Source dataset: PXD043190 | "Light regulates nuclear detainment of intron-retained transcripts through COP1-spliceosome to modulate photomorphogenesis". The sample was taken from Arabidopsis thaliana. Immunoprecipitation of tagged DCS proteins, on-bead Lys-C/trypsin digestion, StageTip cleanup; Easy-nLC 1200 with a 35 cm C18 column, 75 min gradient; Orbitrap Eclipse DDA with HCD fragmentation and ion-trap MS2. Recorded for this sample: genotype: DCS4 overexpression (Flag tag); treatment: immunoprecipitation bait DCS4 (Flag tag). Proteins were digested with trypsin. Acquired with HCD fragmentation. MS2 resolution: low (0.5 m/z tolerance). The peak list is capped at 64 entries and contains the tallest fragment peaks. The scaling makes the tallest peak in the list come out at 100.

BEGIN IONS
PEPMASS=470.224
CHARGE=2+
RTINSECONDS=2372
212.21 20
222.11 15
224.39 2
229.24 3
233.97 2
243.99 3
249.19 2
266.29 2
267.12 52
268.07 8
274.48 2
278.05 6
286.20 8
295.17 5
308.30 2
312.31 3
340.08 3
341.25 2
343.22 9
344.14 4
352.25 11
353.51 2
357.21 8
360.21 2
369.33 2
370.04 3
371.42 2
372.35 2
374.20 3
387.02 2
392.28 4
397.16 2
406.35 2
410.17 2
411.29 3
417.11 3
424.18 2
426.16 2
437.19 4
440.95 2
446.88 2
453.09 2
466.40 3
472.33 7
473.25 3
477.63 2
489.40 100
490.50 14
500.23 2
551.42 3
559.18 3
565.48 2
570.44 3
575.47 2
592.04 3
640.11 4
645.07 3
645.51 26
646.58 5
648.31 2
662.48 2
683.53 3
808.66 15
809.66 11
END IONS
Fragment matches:
392.28	y3+
489.40	y4+
645.51	y6+
808.66	y7+
295.17	b2+
352.25	b3+
662.48	b6+
472.33	y4-NH3+
267.12	a2+
473.25	y4-NH3+ isotope
490.50	y4+ isotope
646.58	y6+ isotope
Call: MYGVPNMK (almost certain, 99%)
Modified residues: none
Chemical formula: C41H66N10O11S2
Bonds covered: 6 of 7
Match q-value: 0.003
Neutral mass: 938.433 Da
Cleavage: one end was not made by the enzyme
Order taken from the database: M7-K8